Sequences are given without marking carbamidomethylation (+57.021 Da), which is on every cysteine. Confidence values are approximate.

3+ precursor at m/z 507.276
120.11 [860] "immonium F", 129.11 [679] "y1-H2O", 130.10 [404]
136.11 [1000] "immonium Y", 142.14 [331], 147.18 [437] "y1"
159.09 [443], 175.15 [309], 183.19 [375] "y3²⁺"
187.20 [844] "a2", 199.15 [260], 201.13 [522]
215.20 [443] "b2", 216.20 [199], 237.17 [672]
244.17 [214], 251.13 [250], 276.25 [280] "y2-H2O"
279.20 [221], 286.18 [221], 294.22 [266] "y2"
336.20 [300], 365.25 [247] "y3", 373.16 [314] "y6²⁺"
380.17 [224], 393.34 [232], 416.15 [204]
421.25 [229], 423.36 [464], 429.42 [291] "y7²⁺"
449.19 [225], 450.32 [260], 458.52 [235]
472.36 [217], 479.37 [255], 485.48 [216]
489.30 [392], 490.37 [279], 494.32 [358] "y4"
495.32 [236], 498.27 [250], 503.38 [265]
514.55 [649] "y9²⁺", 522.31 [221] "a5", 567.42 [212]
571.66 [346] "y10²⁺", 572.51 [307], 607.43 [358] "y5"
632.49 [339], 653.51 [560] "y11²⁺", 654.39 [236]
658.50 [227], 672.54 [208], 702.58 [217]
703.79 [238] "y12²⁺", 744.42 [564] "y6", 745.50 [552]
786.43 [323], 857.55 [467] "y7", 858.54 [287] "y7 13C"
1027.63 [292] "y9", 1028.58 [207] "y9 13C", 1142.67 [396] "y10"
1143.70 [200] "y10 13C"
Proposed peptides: {"ITYDGLLHIEAFK": "99%"}
Elemental formula: C72H110N16O20; Intensity explained: 50%; Cleavages seen: 11 of 12; Protein: SHSP domain-containing protein (A0A913XFB3); Position in protein: 68-80; Neutral mass: 1518.806 Da; Order not shown by the fragments: G5-L6

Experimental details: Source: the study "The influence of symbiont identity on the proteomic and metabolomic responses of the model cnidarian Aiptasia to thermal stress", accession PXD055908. The sample analysed here came from Exaiptasia diaphana. Recorded for this sample: material: host tissue fraction (symbionts removed). Digestion enzyme: trypsin. MS2 spectra: HCD, acquired on Orbitrap Fusion Lumos. Fragment tolerance: 0.5 m/z.